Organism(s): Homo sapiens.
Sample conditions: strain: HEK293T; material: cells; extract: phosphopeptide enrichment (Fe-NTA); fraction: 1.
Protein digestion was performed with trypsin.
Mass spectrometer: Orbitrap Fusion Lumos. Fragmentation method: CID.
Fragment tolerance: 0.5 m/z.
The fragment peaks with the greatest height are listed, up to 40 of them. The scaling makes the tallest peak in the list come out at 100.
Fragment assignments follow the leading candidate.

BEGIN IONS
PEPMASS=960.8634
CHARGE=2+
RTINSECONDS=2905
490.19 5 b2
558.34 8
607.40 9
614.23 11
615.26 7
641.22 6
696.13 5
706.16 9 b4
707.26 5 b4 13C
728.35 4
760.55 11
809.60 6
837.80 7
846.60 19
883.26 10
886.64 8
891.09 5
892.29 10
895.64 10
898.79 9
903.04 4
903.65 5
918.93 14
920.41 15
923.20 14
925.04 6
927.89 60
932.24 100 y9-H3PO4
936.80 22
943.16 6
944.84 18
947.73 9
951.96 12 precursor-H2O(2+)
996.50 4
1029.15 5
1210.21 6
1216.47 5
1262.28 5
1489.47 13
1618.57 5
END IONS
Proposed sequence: (+229.16)-MESEGGADDS(+79.97)AEEGDL (50%) or (+229.16)-MES(+79.97)EGGADDSAEEGDL (5%)
Observed mass: 1919.712 Da